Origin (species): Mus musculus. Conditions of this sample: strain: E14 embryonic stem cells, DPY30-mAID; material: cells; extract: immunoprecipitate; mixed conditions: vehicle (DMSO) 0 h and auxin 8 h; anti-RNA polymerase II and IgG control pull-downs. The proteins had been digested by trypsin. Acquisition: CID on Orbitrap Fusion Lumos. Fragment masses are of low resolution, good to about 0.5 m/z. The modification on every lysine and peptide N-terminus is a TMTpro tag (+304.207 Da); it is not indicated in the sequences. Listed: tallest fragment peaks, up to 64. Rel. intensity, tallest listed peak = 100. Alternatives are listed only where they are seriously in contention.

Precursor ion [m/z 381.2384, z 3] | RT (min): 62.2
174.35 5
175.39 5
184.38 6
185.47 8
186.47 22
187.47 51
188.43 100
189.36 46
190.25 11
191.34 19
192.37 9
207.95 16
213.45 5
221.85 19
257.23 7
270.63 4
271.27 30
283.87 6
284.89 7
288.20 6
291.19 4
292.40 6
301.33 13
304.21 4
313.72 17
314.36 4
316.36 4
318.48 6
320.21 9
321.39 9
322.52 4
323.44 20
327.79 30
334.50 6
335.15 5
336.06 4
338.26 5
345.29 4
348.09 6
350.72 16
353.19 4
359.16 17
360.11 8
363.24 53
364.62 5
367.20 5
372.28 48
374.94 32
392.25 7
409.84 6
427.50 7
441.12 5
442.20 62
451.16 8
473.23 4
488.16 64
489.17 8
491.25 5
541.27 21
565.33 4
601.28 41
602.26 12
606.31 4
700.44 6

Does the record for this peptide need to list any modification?
Negative.

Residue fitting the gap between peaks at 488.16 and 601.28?
Observed 113.12, residue mass 113.08, matched to leucine or isoleucine (L/I).

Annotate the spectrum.
y2+ = 288.20, y3+ = 359.16, y4+ = 488.16, y5+ = 601.28, y5++ = 301.33, y6+ = 700.44, y6++ = 350.72, b1+ = 442.20, b1++ = 221.85, b2+ = 541.27, b2++ = 271.27, b3++ = 327.79, b4++ = 392.25, y4+ M+1 = 489.17, y5+ M+1 = 602.26

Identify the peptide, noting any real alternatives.
  HVIEALR (0.98)

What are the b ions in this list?
b1, b2, b3 and b4.

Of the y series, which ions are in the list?
y2, y3, y4, y5 and y6.

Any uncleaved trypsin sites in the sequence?
None were missed.